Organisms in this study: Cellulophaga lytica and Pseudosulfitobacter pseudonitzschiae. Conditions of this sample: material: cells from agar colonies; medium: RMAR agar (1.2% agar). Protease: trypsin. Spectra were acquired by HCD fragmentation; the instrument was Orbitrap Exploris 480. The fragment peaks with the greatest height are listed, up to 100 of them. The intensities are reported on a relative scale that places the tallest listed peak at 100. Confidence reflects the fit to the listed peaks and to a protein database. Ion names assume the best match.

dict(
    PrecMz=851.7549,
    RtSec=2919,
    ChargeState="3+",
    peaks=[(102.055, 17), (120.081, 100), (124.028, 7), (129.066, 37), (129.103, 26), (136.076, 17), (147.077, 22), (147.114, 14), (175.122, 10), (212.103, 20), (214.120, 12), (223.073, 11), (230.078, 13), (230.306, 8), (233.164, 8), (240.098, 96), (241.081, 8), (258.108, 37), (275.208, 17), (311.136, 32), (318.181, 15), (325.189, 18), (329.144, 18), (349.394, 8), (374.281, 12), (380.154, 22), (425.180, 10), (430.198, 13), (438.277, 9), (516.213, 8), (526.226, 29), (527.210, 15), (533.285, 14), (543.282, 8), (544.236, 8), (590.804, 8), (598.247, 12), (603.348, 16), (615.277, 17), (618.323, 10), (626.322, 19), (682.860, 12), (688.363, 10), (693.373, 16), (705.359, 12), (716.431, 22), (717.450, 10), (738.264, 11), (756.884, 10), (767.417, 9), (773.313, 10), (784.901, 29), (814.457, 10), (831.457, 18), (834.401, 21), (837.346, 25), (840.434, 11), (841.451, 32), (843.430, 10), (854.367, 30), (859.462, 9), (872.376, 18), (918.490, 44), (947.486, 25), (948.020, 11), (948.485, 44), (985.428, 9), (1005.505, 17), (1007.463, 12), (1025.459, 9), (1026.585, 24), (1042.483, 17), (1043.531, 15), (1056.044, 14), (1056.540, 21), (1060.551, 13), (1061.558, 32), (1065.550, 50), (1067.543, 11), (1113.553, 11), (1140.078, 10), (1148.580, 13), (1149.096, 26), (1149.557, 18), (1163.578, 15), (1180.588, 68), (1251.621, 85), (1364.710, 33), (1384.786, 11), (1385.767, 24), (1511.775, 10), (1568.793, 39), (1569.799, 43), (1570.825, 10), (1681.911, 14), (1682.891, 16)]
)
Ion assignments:
* 147.114 = y1 +K
* 275.208 = y2 +K
* 374.281 = y3 +V
* 603.348 = y5 +ND
* 716.431 = y6 +L
* 831.457 = y7 +D
* 918.490 = y8 +S
* 1065.550 = y9 +F
* 533.285 = y9 2+
* 1180.588 = y10 +D
* 590.804 = y10 2+
* 1251.621 = y11 +A
* 626.322 = y11 2+
* 1364.710 = y12 +L
* 682.860 = y12 2+
* 1511.775 = y13 +F
* 1568.793 = y14 +G
* 784.901 = y14 2+
* 1681.911 = y15 +I
* 841.451 = y15 2+
* 1005.505 = y18 2+ +DNV
* 1056.044 = y19 2+ +T
* 1148.580 = y21 2+ +AN
* 258.108 = b2 +EQ
* 329.144 = b3 +A
* 544.236 = b5 +NT
* 773.313 = b7 +DN
* 872.376 = b8 +V
* 1042.483 = b10 +IG
* 129.103 = y1-H2O
* 1163.578 = y10-NH3
* 1140.078 = y21-NH3 2+
* 240.098 = b2-H2O
* 241.081 = b2-NH3
* 311.136 = b3-H2O
* 425.180 = b4-H2O
* 526.226 = b5-H2O
* 527.210 = b5-NH3
* 854.367 = b8-H2O
* 1025.459 = b10-NH3
* 102.055 = a1
* 214.120 = int. NV
* 230.078 = int. DN
* 318.181 = int. IGF
* 430.198 = int. TDNV
* 120.081 = imm. F
* 1056.540 = y19 2+ 13C
* 1569.799 = y14 13C
First choice: EQANTDNVIGFLADFSDLNDVKK
Confidence: very strong
Also possible: none
Modifications: none
Elemental formula: C111H173N29O40
Precursor error: +1.3 ppm
Intensity explained: 63%
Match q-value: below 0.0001
Protein match: Short-chain dehydrogenase/reductase SDR (Celly_2873, F0RBP0)
Location: 47-69
Protein's organism: Cellulophaga lytica
Precursor neutral mass: 2552.243 Da